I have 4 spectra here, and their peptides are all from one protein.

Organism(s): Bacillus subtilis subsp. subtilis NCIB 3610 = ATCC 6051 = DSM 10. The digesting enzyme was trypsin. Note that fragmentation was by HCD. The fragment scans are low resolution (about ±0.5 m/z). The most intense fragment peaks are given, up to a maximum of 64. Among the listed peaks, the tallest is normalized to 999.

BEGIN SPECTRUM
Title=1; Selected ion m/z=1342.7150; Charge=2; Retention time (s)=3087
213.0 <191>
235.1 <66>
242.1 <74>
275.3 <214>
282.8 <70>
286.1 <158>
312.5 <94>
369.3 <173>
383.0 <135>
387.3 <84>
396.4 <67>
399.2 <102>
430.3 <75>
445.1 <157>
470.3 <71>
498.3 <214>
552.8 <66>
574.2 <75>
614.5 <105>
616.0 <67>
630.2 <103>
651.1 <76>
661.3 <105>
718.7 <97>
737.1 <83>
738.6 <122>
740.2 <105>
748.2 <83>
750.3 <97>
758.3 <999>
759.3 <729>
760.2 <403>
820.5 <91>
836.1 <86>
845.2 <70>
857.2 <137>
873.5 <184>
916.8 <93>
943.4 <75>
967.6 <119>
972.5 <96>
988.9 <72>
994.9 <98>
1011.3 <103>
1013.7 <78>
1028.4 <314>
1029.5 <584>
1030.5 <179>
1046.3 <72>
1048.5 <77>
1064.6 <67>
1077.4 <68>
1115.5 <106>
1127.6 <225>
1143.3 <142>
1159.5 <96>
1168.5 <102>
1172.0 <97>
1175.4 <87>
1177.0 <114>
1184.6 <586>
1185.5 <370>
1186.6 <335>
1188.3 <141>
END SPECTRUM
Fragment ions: y(2)+ +KK = 275.3; y(4)+ +GL = 445.1; y(5)+ +E = 574.2; y(6)+ +S = 661.3; y(7)+ +P = 758.3; y(10)+ +GNV = 1028.4; y(11)+ +V = 1127.6; y(12)+ +G = 1184.6; b(2)+ +VI = 213.0; b(4)+ +VG = 369.3; b(5)+ +E = 498.3; b(8)+ +MTD = 845.2; b(9)-NH3+ = 943.4; b(10)-H2O+ = 1029.5; a(5)+ = 470.3; b(10)-H2O+ iso1 = 1030.5; y(12)+ iso1 = 1185.5
First choice: VIVGEMTDDSLNIIGVGNVPSEGLKK
Estimated probability: 99%

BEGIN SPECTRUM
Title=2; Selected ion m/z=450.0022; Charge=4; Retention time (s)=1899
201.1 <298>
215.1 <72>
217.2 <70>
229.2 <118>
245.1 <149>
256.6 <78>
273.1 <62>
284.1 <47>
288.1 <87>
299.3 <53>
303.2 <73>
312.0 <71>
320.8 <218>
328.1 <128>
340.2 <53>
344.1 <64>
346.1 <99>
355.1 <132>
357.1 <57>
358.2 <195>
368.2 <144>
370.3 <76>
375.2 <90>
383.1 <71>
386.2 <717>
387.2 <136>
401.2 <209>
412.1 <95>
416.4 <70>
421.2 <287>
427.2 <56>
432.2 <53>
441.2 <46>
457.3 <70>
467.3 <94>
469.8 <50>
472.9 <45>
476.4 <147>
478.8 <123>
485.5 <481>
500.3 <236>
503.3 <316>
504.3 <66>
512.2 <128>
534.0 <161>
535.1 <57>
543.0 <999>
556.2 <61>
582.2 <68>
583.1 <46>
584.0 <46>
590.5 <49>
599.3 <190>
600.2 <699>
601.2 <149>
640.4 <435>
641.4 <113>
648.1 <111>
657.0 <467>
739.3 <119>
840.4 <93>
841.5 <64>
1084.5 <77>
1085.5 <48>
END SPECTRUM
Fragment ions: y(2)+ +RK = 303.2; y(3)+ +I = 416.4; y(4)+ +S = 503.3; y(5)+ +H = 640.4; y(5)++ = 320.8; y(6)+ +V = 739.3; y(6)++ = 370.3; y(7)+ +T = 840.4; y(8)++ +E = 485.5; y(9)+ +D = 1084.5; y(9)++ = 543.0; y(10)++ +I = 599.3; y(11)++ +D = 657.0; b(3)+ +KGS = 273.1; b(4)+ +I = 386.2; b(6)+ +VD = 600.2; b(7)++ +I = 357.1; y(8)-H2O++ = 476.4; b(4)-H2O+ = 368.2; b(5)-H2O+ = 467.3; a(3)+ = 245.1; a(4)+ = 358.2; a(5)+ = 457.3; b(12)++ or y(11)-H2O++ = 648.1; b(4)+ iso1 = 387.2; y(4)+ iso1 = 504.3; b(6)+ iso1 = 601.2; y(5)+ iso1 = 641.4; y(7)+ iso1 = 841.5; y(9)+ iso1 = 1085.5
First choice: KGSIVDIDETVHSIRK
Estimated probability: 99%

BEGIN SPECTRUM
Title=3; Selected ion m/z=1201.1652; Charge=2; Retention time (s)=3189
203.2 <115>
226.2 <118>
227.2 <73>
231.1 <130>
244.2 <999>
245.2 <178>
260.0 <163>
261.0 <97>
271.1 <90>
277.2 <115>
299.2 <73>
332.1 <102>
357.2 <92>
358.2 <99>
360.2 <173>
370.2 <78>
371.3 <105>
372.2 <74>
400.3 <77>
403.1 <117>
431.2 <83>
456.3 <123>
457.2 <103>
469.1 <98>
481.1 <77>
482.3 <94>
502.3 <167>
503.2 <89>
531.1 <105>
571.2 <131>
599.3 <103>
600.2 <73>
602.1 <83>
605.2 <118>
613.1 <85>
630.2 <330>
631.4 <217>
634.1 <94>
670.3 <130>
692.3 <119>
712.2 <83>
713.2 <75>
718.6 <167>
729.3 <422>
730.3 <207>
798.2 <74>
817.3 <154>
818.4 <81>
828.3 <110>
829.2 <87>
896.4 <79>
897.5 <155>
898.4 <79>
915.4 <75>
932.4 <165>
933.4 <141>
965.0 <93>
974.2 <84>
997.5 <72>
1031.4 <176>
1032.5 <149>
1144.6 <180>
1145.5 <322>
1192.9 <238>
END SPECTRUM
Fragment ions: y(2)+ +PK = 244.2; y(3)+ +I = 357.2; y(4)+ +V = 456.3; y(5)+ +D = 571.2; y(6)+ +V = 670.3; y(8)+ +LI = 896.4; b(2)+ +VM = 231.1; b(3)+ +E = 360.2; b(4)+ +A = 431.2; b(5)+ +A = 502.3; b(6)+ +Q = 630.2; b(7)+ +V = 729.3; b(9)+ +VS = 915.4; y(2)-H2O+ = 226.2; b(7)-NH3+ = 712.2; b(9)-H2O+ = 897.5; b(10)-NH3+ = 997.5; a(2)+ = 203.2; a(3)+ = 332.1; a(4)+ = 403.1; b(7)+ iso1 = 730.3
First choice: VMEAAQVVSVPHEQLIVDVIPK
Estimated probability: 99%

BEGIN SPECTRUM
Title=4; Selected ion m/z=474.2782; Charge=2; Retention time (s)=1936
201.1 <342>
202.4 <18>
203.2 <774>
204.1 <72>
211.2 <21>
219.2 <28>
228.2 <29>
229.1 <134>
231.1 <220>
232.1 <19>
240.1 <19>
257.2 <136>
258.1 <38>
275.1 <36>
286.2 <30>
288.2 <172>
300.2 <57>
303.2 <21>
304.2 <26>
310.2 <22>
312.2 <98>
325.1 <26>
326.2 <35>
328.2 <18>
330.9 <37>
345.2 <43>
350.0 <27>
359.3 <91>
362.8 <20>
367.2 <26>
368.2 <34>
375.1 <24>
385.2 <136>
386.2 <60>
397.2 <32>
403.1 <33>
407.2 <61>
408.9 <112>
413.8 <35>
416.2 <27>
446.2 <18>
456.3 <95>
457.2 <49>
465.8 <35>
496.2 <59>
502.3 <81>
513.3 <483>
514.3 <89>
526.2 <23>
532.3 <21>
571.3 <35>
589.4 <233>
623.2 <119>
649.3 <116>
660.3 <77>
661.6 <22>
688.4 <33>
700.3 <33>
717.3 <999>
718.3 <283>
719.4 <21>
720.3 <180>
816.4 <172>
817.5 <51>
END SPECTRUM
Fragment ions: y(2)+ +RK = 303.2; y(3)+ +L = 416.2; y(4)+ +P = 513.3; y(4)++ = 257.2; y(5)+ +F = 660.3; y(6)+ +G = 717.3; y(6)++ = 359.3; y(7)+ +V = 816.4; y(7)++ = 408.9; b(2)+ +MV = 231.1; b(3)+ +G = 288.2; b(5)+ +FP = 532.3; y(2)-NH3+ = 286.2; y(6)-NH3+ = 700.3; a(2)+ = 203.2; y(6)+ iso1 = 718.3; y(7)+ iso1 = 817.5
First choice: MVGFPLRK
Estimated probability: 99%

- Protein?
  Cell division protein FtsA (ftsA, P28264).

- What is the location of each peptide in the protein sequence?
  VIVGEMTDDSLNIIGVGNVPSEGLKK (19-44), KGSIVDIDETVHSIRK (44-59), MVGFPLRK (67-74), VMEAAQVVSVPHEQLIVDVIPK (110-131).

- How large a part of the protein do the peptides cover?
  71 of 440 amino acid residues (16%).